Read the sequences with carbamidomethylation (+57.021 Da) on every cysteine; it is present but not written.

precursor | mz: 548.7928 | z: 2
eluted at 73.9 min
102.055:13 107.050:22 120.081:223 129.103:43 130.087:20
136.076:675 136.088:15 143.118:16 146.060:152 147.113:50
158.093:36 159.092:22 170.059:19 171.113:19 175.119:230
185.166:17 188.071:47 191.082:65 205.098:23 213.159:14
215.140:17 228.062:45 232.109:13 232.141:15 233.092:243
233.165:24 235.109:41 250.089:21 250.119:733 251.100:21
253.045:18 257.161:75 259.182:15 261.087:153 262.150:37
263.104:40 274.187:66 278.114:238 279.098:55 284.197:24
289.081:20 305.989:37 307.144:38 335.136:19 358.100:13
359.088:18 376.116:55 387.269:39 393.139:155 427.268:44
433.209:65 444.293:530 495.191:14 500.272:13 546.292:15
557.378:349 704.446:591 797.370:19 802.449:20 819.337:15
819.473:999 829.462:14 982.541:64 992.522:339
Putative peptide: NYDFIGIVR
Est. probability: 99%
Alternatives: none found
Mods: none; Calculated monoisotopic mass: 1095.5713 Da; Matched intensity: 78%; Bonds covered: 8 of 8; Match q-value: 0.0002; Protein: Peptidase, U32 family (CD630_12280, Q18B88); Location: 325-333; Organism: Clostridioides difficile; Neutral mass: 1095.571 Da
Explained peaks:
102.055:13 [none] 107.050:22 [none] 120.081:223 [Imm-F] 129.103:43 [none] 130.087:20 [none]
136.076:675 [Imm-Y] 136.088:15 [none] 143.118:16 [int IG-CO] 146.060:152 [none] 147.113:50 [none]
158.093:36 [y1-NH3] 159.092:22 [none] 170.059:19 [none] 171.113:19 [int IG] 175.119:230 [y1]
185.166:17 [int IV-CO] 188.071:47 [none] 191.082:65 [none] 205.098:23 [none] 213.159:14 [int IV]
215.140:17 [none] 228.062:45 [none] 232.109:13 [none] 232.141:15 [none] 233.092:243 [none]
233.165:24 [none] 235.109:41 [int DF-CO] 250.089:21 [none] 250.119:733 [a2] 251.100:21 [none]
253.045:18 [none] 257.161:75 [y2-NH3] 259.182:15 [none] 261.087:153 [b2-NH3] 262.150:37 [none]
263.104:40 [int DF] 274.187:66 [y2] 278.114:238 [b2] 279.098:55 [int YD] 284.197:24 [int IGI]
289.081:20 [none] 305.989:37 [none] 307.144:38 [none] 335.136:19 [none] 358.100:13 [none]
359.088:18 [none] 376.116:55 [b3-NH3] 387.269:39 [y3] 393.139:155 [b3] 427.268:44 [y4-NH3]
433.209:65 [int DFIG] 444.293:530 [y4] 495.191:14 [none] 500.272:13 [none] 546.292:15 [none]
557.378:349 [y5] 704.446:591 [y6] 797.370:19 [none] 802.449:20 [y7-NH3] 819.337:15 [none]
819.473:999 [y7] 829.462:14 [none] 982.541:64 [y8] 992.522:339 [none]

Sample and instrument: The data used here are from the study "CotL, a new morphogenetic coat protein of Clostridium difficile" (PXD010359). Sample organism: Clostridioides difficile 630. The peptides come from proteins digested with trypsin. Recorded with HCD fragmentation (instrument: Q Exactive HF).